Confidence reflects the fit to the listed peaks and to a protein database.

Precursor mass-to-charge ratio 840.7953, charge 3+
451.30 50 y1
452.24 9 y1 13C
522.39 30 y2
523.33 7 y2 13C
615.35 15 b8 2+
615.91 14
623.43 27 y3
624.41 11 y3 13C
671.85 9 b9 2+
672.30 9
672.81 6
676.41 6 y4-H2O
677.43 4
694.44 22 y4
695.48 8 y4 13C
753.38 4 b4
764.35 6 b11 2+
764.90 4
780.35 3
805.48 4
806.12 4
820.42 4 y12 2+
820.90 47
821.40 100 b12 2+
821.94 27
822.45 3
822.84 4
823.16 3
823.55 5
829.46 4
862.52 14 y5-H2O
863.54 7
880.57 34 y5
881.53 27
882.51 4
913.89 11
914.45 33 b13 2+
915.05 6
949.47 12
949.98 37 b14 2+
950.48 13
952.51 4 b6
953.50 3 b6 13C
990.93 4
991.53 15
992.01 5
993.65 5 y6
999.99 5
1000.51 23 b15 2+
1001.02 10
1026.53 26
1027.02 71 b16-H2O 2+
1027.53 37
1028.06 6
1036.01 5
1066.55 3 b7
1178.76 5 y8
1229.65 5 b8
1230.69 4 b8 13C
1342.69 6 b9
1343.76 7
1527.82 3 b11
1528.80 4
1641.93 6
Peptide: [+304.2071]-GDYLQANYLGQIWATAK[+304.2071] [firm]
Modified residues: a TMTpro tag on the N-terminus and a TMTpro tag on K17
Theoretical neutral mass: 2519.3670 Da
Precursor error: -1.1 ppm
Share of listed intensity explained: 61%
Backbone bonds with an ion: 12 of 16
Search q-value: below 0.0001
Protein match: peptidylprolyl isomerase (KY5_1441c, A0A291Q428)
Position in protein: 95-111
Order taken from the database: G1-L4, G10-Q11

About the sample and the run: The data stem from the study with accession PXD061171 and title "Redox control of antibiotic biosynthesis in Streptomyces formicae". Sample source (organism): Streptomyces formicae. Sample details: material: whole-cell biomass; medium: SFM agar; time: 5 days growth. The digest was prepared with trypsin. For these measurements the instrument was Orbitrap Eclipse and fragmentation was done by CID. Fragment m/z values are accurate only to about 0.5.